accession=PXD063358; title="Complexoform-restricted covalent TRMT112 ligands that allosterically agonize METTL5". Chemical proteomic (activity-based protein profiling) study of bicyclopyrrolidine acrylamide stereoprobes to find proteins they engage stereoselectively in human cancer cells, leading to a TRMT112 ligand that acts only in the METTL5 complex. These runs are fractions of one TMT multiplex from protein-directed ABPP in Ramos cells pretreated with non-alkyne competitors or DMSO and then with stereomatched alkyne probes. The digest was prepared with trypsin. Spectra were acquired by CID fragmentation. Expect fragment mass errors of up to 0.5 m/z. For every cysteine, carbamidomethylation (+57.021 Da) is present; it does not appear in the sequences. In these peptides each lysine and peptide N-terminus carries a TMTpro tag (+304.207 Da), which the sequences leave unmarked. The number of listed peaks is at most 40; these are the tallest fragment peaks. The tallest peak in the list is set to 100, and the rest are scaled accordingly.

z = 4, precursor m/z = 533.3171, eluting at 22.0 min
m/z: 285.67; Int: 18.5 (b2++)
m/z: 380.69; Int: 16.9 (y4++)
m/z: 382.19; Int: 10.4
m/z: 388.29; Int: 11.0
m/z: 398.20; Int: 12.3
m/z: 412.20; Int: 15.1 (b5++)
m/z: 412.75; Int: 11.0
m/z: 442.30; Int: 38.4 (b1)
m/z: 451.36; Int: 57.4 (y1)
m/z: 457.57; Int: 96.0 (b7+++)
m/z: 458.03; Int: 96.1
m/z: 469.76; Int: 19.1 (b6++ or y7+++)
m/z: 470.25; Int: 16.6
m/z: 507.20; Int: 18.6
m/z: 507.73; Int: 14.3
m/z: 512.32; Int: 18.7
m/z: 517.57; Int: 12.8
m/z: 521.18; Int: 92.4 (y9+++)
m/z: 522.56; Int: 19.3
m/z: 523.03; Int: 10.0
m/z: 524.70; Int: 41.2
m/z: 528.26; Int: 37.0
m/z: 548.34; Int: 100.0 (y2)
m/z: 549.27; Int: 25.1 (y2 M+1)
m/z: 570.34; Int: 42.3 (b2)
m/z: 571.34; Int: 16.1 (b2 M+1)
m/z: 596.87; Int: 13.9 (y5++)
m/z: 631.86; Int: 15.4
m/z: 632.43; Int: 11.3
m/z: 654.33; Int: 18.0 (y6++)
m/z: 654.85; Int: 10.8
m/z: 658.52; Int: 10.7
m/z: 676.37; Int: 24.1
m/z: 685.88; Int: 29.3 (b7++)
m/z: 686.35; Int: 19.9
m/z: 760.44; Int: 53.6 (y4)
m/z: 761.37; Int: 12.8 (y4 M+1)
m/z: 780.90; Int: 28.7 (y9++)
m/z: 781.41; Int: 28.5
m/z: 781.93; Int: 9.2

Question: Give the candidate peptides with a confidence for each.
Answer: HQPGVDKPDPK, almost certain, 99%

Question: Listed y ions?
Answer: y1, y2, y4, y5, y6 and y9.

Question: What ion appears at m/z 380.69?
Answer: m/z 380.69: y4++, the last 4 residues (PDPK), charge 2+.

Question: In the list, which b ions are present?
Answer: b1, b2, b5 and b7.

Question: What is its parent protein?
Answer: Interferon regulatory factor 2 (IRF2, P14316), residues 65 to 75.